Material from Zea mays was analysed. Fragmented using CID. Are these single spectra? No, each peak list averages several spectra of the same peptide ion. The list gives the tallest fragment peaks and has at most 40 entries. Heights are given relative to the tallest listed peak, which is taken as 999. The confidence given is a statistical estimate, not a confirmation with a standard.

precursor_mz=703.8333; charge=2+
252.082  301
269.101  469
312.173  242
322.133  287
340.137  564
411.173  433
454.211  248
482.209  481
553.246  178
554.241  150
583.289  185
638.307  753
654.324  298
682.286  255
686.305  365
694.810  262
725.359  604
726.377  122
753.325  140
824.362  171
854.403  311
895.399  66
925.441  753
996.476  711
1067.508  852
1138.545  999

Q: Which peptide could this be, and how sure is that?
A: MHAAAAEAAAAEHR
Match confidence: 99%

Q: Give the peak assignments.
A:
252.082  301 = n/a
269.101  469 = b2
312.173  242 = y2
322.133  287 = b3-H2O
340.137  564 = b3
411.173  433 = b4
454.211  248 = y9-H2O²⁺
482.209  481 = b5
553.246  178 = b6
554.241  150 = n/a
583.289  185 = y5
638.307  753 = y13²⁺
654.324  298 = y6
682.286  255 = b7
686.305  365 = n/a
694.810  262 = precursor-H2O²⁺
725.359  604 = y7
726.377  122 = n/a
753.325  140 = b8
824.362  171 = b9
854.403  311 = y8
895.399  66 = b10
925.441  753 = y9
996.476  711 = y10
1067.508  852 = y11
1138.545  999 = y12

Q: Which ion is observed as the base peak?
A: The signal at m/z 1138.545 is annotated y12: the last 12 residues (AAAAEAAAAEHR), charge 1+.

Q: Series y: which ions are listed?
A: y2, y5, y6, y7, y8, y9, y10, y11, y12 and y13.